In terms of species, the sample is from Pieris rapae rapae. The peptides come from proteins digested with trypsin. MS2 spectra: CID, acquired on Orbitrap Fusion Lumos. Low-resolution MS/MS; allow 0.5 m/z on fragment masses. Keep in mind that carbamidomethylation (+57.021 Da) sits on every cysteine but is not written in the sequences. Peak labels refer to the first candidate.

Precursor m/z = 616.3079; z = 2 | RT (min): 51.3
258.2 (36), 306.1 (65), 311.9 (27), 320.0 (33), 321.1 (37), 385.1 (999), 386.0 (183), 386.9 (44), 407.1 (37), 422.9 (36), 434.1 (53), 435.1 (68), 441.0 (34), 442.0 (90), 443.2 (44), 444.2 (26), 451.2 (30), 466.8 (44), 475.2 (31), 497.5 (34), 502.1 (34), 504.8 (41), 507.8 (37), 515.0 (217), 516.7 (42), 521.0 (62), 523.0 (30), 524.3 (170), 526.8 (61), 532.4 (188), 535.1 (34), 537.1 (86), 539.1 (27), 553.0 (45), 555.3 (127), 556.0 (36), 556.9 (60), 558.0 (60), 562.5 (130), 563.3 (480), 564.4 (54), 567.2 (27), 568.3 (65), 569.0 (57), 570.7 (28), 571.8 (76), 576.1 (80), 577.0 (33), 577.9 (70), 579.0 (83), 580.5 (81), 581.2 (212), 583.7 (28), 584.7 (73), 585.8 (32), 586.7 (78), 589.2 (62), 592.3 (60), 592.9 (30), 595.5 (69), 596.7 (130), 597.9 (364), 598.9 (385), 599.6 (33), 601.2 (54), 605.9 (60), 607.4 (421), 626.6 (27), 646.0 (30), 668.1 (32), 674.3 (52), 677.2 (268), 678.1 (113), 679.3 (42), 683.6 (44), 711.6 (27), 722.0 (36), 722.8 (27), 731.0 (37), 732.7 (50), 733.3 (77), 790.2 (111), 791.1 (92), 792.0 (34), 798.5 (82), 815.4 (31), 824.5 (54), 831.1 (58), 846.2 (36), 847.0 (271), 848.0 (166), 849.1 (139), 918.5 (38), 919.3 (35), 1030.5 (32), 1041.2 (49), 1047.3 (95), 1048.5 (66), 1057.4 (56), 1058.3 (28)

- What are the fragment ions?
    306.1 y(2)
  434.1 y(3)
  442.0 b(4)
  524.3 y(8) 2+
  537.1 b(5)-H2O
  555.3 b(5)
  563.3 y(4)
  564.4 y(4) isotope
  581.2 y(9) 2+
  607.4 precursor-H2O 2+
  677.2 y(5)
  678.1 y(5) isotope
  790.2 y(6)
  798.5 b(7)
  1047.3 y(8)
  1057.4 b(9)
  1058.3 b(9) isotope

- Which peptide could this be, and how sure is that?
  ALEQLNEQMR [99%]

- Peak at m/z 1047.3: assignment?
  m/z 1047.3 is labelled y(8), which refers to the last 8 residues (EQLNEQMR), charge 1+.

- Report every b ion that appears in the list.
  b4, b5, b7 and b9.

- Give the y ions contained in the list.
  y2, y3, y4, y5, y6, y8 and y9.

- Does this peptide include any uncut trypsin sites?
  No missed sites.